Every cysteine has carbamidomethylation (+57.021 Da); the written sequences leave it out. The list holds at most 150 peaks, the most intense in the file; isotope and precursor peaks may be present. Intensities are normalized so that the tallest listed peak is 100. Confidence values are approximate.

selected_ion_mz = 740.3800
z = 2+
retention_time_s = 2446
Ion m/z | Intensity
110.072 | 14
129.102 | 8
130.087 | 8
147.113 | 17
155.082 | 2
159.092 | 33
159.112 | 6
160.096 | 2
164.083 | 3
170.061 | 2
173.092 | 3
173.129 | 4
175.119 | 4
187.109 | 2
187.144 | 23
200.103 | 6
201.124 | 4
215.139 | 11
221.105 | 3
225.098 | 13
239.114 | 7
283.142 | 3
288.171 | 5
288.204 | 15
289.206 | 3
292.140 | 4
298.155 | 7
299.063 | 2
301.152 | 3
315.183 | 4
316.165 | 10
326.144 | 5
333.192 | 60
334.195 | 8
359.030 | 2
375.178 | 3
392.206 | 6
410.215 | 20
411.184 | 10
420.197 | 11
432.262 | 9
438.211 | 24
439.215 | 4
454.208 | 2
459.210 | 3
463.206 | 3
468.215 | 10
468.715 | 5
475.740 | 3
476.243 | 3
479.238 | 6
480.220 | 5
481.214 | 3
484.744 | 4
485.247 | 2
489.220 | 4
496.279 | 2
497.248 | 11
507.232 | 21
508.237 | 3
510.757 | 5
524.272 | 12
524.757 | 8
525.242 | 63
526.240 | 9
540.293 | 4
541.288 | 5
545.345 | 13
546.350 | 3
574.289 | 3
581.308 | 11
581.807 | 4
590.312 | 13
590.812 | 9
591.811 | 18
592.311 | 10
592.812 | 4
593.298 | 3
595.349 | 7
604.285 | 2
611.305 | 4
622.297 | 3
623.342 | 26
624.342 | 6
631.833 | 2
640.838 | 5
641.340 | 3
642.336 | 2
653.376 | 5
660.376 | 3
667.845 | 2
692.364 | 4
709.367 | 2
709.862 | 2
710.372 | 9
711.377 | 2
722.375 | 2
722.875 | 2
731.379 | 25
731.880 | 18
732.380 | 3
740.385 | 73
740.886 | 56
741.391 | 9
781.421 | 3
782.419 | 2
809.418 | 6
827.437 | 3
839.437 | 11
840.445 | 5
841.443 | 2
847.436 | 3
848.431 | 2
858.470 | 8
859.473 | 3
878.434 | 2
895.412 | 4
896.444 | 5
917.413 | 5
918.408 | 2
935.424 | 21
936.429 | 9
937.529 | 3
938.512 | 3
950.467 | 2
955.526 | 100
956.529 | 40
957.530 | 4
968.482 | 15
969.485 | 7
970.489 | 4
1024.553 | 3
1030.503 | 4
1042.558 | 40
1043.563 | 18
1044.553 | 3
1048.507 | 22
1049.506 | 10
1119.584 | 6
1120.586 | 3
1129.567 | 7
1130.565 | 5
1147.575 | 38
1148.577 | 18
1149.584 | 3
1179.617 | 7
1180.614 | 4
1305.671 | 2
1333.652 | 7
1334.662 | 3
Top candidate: AGATHSPPTDLVWK - 0.90
Calculated monoisotopic mass: 1478.7518 Da
Bond coverage: 10 of 13
Organism: Homo sapiens
Ion assignments: 955.526 -> y8; 740.385 -> p++; 525.242 -> b6; 333.192 -> y2; 740.886 -> p++ M+1; 1042.558 -> y9; 956.529 -> y8 M+1; 1147.575 -> b12; 159.092 -> immonium W; 623.342 -> int PPTDLV; 731.379 -> p-H2O++; 438.211 -> b5; 1048.507 -> b11; 935.424 -> b10; 507.232 -> b6-H2O; 410.215 -> a5; 1043.563 -> y9 M+1; 731.880 -> p-H2O++ M+1; 1148.577 -> b12 M+1; 147.113 -> y1; 110.072 -> immonium H; 590.312 -> y10++; 545.345 -> y4; 225.098 -> int HS; 524.272 -> int PPTDL; 420.197 -> b5-H2O; 497.248 -> a6; 581.308 -> y10-H2O++; 468.215 -> b10++; 1049.506 -> b11 M+1; 316.165 -> y2-NH3; 741.391 -> p++ M+2; 590.812 -> y10++ M+1; 432.262 -> y3; 936.429 -> b10 M+1; 129.102 -> y1-H2O; 858.470 -> y7; 524.757 -> b11++; 334.195 -> y2 M+1; 130.087 -> y1-NH3; 1129.567 -> b12-H2O; 1333.652 -> b13; 1179.617 -> y10; 239.114 -> int TH; 200.103 -> b3; 1119.584 -> a12; 624.342 -> int PPTDLV M+1; 917.413 -> b10-H2O; 640.838 -> y11++; 326.144 -> int THS; 468.715 -> b10++ M+1; 1130.565 -> b12-H2O M+1; 1180.614 -> y10 M+1; 1030.503 -> b11-H2O; 581.807 -> y10-H2O++ M+1; 315.183 -> y2-H2O; 439.215 -> b5 M+1; 957.530 -> y8 M+2; 173.092 -> int AT; 1334.662 -> b13 M+1; 283.142 -> b4-H2O; 301.152 -> b4; 574.289 -> b12++; 622.297 -> b7; 459.210 -> b10-H2O++; 1120.586 -> a12 M+1; 508.237 -> b6-H2O M+1; 1024.553 -> y9-H2O; 641.340 -> y11++ M+1; 221.105 -> int TH-H2O; 660.376 -> y5; 859.473 -> y7 M+1; 732.380 -> p-H2O++ M+2; 1149.584 -> b12 M+2; 546.350 -> y4 M+1; 604.285 -> b7-H2O; 631.833 -> y11-H2O++; 160.096 -> immonium W M+1; 155.082 -> int AT-H2O; 667.845 -> y12-NH3++; 918.408 -> b10-H2O M+1

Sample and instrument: Sample from Homo sapiens. The experiment used HCD for fragmentation.